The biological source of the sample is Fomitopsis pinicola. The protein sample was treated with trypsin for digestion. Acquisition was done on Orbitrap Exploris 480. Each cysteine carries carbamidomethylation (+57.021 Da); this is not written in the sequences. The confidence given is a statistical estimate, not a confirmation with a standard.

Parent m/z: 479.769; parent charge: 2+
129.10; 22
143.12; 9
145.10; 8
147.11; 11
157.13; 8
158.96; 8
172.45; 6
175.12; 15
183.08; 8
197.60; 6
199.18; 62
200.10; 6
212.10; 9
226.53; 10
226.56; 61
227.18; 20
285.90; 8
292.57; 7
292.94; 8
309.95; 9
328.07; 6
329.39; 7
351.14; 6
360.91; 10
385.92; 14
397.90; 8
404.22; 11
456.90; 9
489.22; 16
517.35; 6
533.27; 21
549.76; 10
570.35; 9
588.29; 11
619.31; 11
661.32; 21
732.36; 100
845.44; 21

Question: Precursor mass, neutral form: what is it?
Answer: Mass (neutral) 957.523 Da, computed as (m/z − 1.00728) × 2.

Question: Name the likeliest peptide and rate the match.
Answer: LLAQETQR (99%)

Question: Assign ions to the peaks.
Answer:
y6	732.36
a2	199.18
y7	845.44
y5	661.32
y4	533.27
b2	227.18
y1	175.12
y3	404.22
AQ internal	200.10

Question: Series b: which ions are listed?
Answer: b2.

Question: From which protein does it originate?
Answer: General negative regulator of transcription subunit 1 (FOMPIDRAFT_1059574, S8EB64, Fomitopsis schrenkii), residues 83 to 90.

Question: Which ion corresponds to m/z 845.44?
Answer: The m/z 845.44 peak is y7, meaning the last 7 residues (LAQETQR), charge 1+.

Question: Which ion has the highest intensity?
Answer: m/z 732.36 corresponds to y6, i.e. the last 6 residues (AQETQR), charge 1+.